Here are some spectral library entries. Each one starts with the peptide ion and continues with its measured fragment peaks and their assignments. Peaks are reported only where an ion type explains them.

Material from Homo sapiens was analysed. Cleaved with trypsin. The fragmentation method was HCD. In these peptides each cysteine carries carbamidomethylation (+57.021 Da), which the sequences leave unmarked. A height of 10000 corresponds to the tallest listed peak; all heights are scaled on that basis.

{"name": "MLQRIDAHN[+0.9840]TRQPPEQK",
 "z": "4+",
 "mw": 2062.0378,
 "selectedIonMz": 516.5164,
 "x": [101.071, 102.055, 104.053, 110.072, 129.102, 130.086, 147.113, 209.103, 217.137, 242.150, 245.132, 257.161, 258.144, 275.171, 386.215, 412.542, 436.223, 483.254, 483.755, 489.251, 492.267, 501.272, 512.264, 513.278, 521.601, 540.764, 549.779, 596.966, 598.322, 606.979, 644.674, 733.372, 757.402, 828.439],
 "rel_int": [2143, 1400, 5845, 4957, 10000, 5029, 7778, 1029, 6724, 701, 1166, 1741, 3537, 1953, 683, 1383, 2165, 1087, 1735, 1430, 9994, 786, 818, 1145, 1435, 2231, 2327, 1591, 1561, 3837, 5069, 679, 4616, 2085],
 "ann": ["imm. Q", "imm. E", "imm. M", "imm. H", "y1-H2O", "y1-NH3", "y1", "internal AH", "a2", "internal LQ", "b2", "y2-H2O", "y2-NH3", "y2", "internal TRQ", "y10+++", "y11+++", "b8++", "y8-NH3++", "b12+++", "y8++", "y4", "y13+++", "internal QRID", "b13+++", "b9++", "y9++", "b15+++", "y5", "y15+++", "y16+++", "b12++", "b6", "b7"]}
P(correct): 98%

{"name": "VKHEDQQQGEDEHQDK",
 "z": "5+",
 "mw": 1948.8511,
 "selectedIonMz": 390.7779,
 "x": [147.113, 159.077, 187.072, 217.081, 227.067, 228.169, 244.093, 245.076, 249.099, 262.140, 264.132, 266.126, 267.110, 296.142, 302.097, 305.153, 319.650, 320.145, 328.655, 360.670, 364.126, 369.184, 372.189, 373.173, 377.654, 381.151, 382.137, 386.167, 424.699, 433.214, 441.678, 450.689, 470.196, 479.200, 494.272, 500.211, 509.239, 510.194, 527.260, 534.221, 534.716, 609.302, 638.282, 656.299, 720.334, 737.366, 771.323],
 "rel_int": [3943, 3086, 3086, 1615, 2074, 464, 605, 764, 2566, 3389, 2308, 941, 1998, 997, 830, 4834, 3398, 787, 2837, 10000, 933, 4536, 3252, 3477, 905, 846, 2876, 9766, 6255, 7651, 8843, 2424, 615, 9995, 739, 4524, 581, 1827, 5947, 795, 4417, 2559, 472, 1825, 634, 540, 3901],
 "ann": ["y1", "internal GE-CO", "internal GE", "internal ED-CO", "internal ED-H2O", "b2", "internal DQ", "internal ED", "internal HE-H2O", "y2", "y4++", "internal HQ", "internal HE", "b5-H2O++", "internal GED", "b5++", "y5-H2O++", "y5-NH3++", "y5++", "b6-NH3++", "internal HED-H2O", "b6++", "y3-H2O", "y3-NH3", "y6-NH3++", "internal HQD", "internal HED", "y6++", "b7-NH3++", "b7++", "y7-H2O++", "y7++", "y8-H2O++", "y8++", "b4", "internal DQQQ", "y4-H2O", "internal HEDQ", "y4", "y9-H2O++", "y9-NH3++", "b5", "y5-H2O", "y5", "b6-NH3", "b6", "y6"]}
P(correct): 99%

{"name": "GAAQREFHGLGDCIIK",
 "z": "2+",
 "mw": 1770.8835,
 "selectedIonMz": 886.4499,
 "x": [101.071, 110.072, 120.081, 129.102, 130.086, 133.043, 147.113, 200.103, 242.187, 246.127, 260.197, 274.122, 333.085, 373.283, 387.208, 446.168, 449.217, 477.731, 484.263, 533.312, 534.272, 562.781, 571.292, 611.792, 613.309, 620.297, 648.340, 691.802, 700.312, 705.359, 722.869, 732.376, 747.850, 748.350, 756.855, 760.375, 804.388, 813.396, 818.442, 822.408, 857.932, 869.439, 875.469, 877.439, 877.944, 897.431, 954.461, 1012.528, 1067.542, 1124.554, 1141.581, 1142.579, 1159.593, 1222.562, 1239.587, 1288.636, 1484.697, 1512.685, 1625.768, 1643.823],
 "rel_int": [415, 779, 366, 1664, 1024, 219, 2267, 437, 207, 523, 2408, 538, 180, 634, 392, 392, 558, 1158, 586, 4357, 670, 736, 176, 386, 991, 3835, 473, 633, 10000, 1715, 422, 626, 437, 589, 8985, 1526, 455, 6752, 566, 1227, 220, 1134, 1843, 2716, 4974, 3981, 918, 824, 1790, 578, 193, 204, 680, 234, 4289, 227, 616, 622, 226, 206],
 "ann": ["a2", "imm. H", "imm. F", "y1-H2O", "y1-NH3", "imm. C(cam)", "y1", "b3", "y2-H2O", "internal CI-CO", "y2", "internal CI", "internal GDC", "y3", "internal CII", "internal LGDC", "b8++", "b9++", "b5", "y4", "b10++", "b11++", "y10-H2O++", "b12-NH3++", "b6", "b12++", "y5", "b13-NH3++", "b13++", "y6", "y12++", "a7", "b14-H2O++", "b14-NH3++", "b14++", "b7", "b15-H2O++", "b15++", "y7", "y14++", "y15++", "a8", "y8", "p-H2O++", "p-NH3++", "b8", "b9", "y9", "b10", "b11", "y10-H2O", "y10-NH3", "y10", "b12-NH3", "b12", "y11", "a14", "b14", "b15", "y14"]}
P(correct): 99%

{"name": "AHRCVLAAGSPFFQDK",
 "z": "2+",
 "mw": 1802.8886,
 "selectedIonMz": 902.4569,
 "x": [129.103, 130.087, 147.113, 209.103, 245.127, 262.138, 276.133, 365.206, 372.187, 373.171, 390.198, 503.257, 512.259, 520.253, 537.266, 596.311, 624.308, 634.321, 635.283, 684.332, 707.859, 737.386, 771.887, 772.394, 781.390, 791.386, 798.409, 808.421, 829.402, 868.420, 879.454, 893.448, 893.940, 919.442, 925.442, 936.476, 995.523, 996.488, 1005.505, 1023.511, 1067.513, 1180.595, 1239.639, 1267.634, 1386.716, 1414.702, 1542.761, 1657.770],
 "rel_int": [1986, 734, 2035, 765, 1248, 4243, 706, 2073, 1952, 3241, 3020, 2067, 916, 991, 6337, 722, 2335, 2327, 2763, 961, 2100, 4271, 859, 1078, 10000, 712, 1083, 5690, 2580, 714, 5737, 2467, 6239, 986, 3290, 3271, 3059, 4373, 6855, 7859, 2445, 957, 3382, 4961, 3527, 4118, 2794, 1265],
 "ann": ["y1-H2O", "y1-NH3", "y1", "b2", "internal PF", "y2", "internal FQ", "b3", "y3-H2O", "y3-NH3", "y3", "b10-H2O++", "b10++", "internal PFFQ", "y4", "a5", "b5", "b12++", "internal PFFQD", "y5", "b13++", "b6", "b14++", "b14++ isotope", "y6", "b7-NH3", "y14++", "b7", "b15++", "y7", "b8", "p-H2O++", "p-NH3++", "b9-NH3", "y8", "b9", "a10", "y9", "b10-H2O", "b10", "y10", "y11", "a12", "b12", "a13", "b13", "b14", "b15"]}
P(correct): 99%